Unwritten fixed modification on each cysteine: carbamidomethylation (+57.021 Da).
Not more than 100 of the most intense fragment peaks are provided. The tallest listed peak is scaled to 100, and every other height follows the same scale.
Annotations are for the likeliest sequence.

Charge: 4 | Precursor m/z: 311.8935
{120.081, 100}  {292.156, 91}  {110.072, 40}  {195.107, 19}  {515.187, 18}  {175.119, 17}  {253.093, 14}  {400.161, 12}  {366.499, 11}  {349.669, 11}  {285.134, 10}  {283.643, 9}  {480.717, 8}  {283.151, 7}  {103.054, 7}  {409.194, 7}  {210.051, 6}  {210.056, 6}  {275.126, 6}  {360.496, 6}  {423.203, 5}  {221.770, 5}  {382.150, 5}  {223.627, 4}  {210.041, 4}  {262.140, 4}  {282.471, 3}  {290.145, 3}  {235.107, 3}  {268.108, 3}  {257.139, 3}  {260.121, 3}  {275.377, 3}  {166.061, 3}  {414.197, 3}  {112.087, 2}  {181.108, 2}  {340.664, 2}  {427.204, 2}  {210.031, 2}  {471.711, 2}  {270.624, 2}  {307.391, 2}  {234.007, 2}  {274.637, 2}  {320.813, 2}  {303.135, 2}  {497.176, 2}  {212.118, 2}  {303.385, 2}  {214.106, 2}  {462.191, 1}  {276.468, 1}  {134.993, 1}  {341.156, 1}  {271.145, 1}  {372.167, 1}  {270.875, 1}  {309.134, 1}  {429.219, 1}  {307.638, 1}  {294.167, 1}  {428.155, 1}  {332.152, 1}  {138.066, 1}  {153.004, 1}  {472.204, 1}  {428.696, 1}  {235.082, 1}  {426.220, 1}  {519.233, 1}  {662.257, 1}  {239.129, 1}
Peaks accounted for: 175.12 -> y1 +R; 290.15 -> y2 +D; 223.63 -> y3++ +R; 292.16 -> y4++ +H; 195.11 -> y4+++; 349.67 -> y5++ +D; 423.20 -> y6++ +F; 282.47 -> y6+++; 480.72 -> y7++ +D; 320.81 -> y7+++; 366.50 -> y8+++ +H; 275.13 -> y8++++; 285.13 -> b2 +FH; 400.16 -> b3 +D; 662.26 -> b5 +FD; 429.22 -> y3-NH3; 283.15 -> y4-H2O++; 283.64 -> y4-NH3++; 340.66 -> y5-H2O++; 341.16 -> y5-NH3++; 414.20 -> y6-H2O++; 471.71 -> y7-H2O++; 472.20 -> y7-NH3++; 382.15 -> b3-H2O; 257.14 -> a2; 372.17 -> a3; 307.39 -> prec-H2O++++; 307.64 -> prec-NH3++++; 253.09 -> int(HD); 294.17 -> int(HR); 409.19 -> int(DHR); 515.19 -> int(HDFD); 110.07 -> imm H; 112.09 -> imm R-NH3; 120.08 -> imm F; 275.38 -> y8++++ iso1
Ranked matches:
* FHDFDHRDR (almost certain)
PTMs: none; Intensity explained: 83%; Neutral mass: 1243.545 Da

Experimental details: Species of origin: Homo sapiens. Conditions of this sample: strain: U2OS; material: cells; extract: SUMO-modified peptides enriched; method: Q Exactive HF, unfractionated; fraction: unfractionated. The proteins underwent trypsin digestion. Ions fragmented via HCD.